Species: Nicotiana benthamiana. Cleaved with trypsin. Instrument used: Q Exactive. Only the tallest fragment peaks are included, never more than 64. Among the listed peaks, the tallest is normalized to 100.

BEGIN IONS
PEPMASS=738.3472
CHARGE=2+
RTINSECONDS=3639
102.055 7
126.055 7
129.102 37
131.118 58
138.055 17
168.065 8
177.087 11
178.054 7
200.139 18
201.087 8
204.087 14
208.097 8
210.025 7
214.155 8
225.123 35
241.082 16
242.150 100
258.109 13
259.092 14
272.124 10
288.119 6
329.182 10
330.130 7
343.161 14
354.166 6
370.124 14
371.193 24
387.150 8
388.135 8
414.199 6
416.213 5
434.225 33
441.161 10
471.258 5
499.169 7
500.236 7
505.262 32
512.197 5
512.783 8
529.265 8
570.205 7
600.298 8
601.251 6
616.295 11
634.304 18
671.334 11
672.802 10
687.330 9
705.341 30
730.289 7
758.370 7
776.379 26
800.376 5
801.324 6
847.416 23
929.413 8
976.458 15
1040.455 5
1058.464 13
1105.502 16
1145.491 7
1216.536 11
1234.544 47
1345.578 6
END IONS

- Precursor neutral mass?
  1474.680 Da, which is the difference m/z − 1.00728 multiplied by 2.

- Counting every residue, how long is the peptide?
  The peptide is 14 residues long.

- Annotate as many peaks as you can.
  177.087 y2+, 434.225 y4+, 505.262 y5+, 634.304 y6+, 705.341 y7+, 776.379 y8+, 847.416 y9+, 976.458 y10+, 1105.502 y11+, 1234.544 y12+, 242.150 b2+, 371.193 b3+, 500.236 b4+, 288.119 y3-H2O+, 416.213 y4-H2O+, 616.295 y6-H2O+, 687.330 y7-H2O+, 758.370 y8-H2O+, 1216.536 y12-H2O+, 1345.578 y13-NH3+, 672.802 y13-H2O++, 225.123 b2-NH3+, 354.166 b3-NH3+, 214.155 a2+, 200.139 int. AK, 201.087 int. EA, 241.082 int. EE-H2O, 258.109 int. QE, 259.092 int. EE, 272.124 int. EAA, 329.182 int. EAK, 330.130 int. EEA, 343.161 int. EAAA, 370.124 int. EEE-H2O, 387.150 int. QEE, 388.135 int. EEE, 102.055 Imm-E

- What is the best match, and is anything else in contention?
  LQEEEAAAEAKESA (secure)

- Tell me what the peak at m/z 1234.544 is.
  The peak at m/z 1234.544 comes from y12+, that is, the last 12 residues (EEEAAAEAKESA), charge 1+.